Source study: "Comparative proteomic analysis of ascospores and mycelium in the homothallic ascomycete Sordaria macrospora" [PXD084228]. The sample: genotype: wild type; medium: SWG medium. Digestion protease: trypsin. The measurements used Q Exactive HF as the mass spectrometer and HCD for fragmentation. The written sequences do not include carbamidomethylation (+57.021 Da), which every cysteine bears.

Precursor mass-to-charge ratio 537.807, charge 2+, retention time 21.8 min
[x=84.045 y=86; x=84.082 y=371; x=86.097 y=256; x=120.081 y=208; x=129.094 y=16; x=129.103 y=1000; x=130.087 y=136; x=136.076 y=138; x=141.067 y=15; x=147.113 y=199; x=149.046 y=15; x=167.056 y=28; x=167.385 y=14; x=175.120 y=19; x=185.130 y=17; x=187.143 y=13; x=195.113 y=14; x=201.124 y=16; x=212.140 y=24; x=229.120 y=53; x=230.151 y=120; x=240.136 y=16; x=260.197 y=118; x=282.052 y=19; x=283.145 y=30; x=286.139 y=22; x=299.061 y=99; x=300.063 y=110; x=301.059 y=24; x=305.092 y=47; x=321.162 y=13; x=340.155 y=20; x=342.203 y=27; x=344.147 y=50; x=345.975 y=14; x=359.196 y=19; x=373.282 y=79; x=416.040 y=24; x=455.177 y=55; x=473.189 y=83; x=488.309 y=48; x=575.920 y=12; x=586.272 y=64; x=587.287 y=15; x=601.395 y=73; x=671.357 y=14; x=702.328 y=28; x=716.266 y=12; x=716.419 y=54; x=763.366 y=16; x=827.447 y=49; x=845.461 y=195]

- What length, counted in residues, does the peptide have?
  The peptide is 9 residues long.

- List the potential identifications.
  TKEDIDLLK
Match confidence: 99%

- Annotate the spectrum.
  84.05 is imm E-H2O; 84.08 is imm K-NH3; 86.10 is imm L/I; 129.10 is y1-H2O; 130.09 is y1-NH3; 147.11 is y1; 212.14 is b2-H2O; 230.15 is b2; 260.20 is y2; 342.20 is internal IDL; 344.15 is internal DID; 359.20 is b3; 373.28 is y3; 473.19 is internal EDID; 488.31 is y4; 601.40 is y5; 702.33 is b6; 716.42 is y6; 827.45 is y7-H2O; 845.46 is y7

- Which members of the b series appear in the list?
  b2, b3 and b6.